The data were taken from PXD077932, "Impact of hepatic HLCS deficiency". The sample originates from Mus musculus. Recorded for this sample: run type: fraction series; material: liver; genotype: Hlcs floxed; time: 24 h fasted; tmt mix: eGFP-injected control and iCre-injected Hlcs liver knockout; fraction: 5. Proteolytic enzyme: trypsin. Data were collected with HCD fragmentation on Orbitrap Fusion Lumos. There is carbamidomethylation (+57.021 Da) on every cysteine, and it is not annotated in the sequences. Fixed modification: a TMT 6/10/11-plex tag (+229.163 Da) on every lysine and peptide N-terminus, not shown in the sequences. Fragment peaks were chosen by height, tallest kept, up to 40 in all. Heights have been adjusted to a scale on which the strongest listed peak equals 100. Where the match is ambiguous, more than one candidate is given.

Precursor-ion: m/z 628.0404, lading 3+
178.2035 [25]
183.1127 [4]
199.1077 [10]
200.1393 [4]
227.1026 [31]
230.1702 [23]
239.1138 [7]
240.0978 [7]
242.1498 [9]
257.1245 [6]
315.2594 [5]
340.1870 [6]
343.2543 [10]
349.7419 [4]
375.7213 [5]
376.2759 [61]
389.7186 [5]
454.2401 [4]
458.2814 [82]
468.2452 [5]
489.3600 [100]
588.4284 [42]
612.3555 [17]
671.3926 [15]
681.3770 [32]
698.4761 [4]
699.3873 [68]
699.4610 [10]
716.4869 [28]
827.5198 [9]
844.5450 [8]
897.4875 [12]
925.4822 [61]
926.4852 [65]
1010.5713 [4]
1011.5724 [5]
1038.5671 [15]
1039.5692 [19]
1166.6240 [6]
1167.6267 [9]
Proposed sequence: LDPGSPELQQVLK, probability 99%
Chemical formula: C79[13C]8H146N18[15N]2O25
Calculated mass: 1881.0977 Da
Error: +0.9 ppm
Share of listed intensity explained: 92%
Protein: Fatty acid synthase (Fasn, P19096)
Protein positions: 1479-1491
Order not shown by the fragments: P3-G4, P6-E7
Peak identities: internal PE-CO at 199.11; internal PE at 227.10; cleaved tag at 230.17; internal LQ at 242.15; internal QQ at 257.12; a(1) at 315.26; internal PEL at 340.19; b(1) at 343.25; y(1) at 376.28; b(2) at 458.28; internal PELQ at 468.25; y(2) at 489.36; y(3) at 588.43; b(4) at 612.36; a(5) at 671.39; b(5)-H2O at 681.38; y(4)-H2O at 698.48; b(5) at 699.39; y(4)-NH3 at 699.46; y(4) at 716.49; y(5)-NH3 at 827.52; y(5) at 844.55; a(7) at 897.49; b(7) at 925.48; b(7) M+1 at 926.49; a(8) at 1010.57; a(8) M+1 at 1011.57; b(8) at 1038.57; b(8) M+1 at 1039.57; b(9) at 1166.62; b(9) M+1 at 1167.63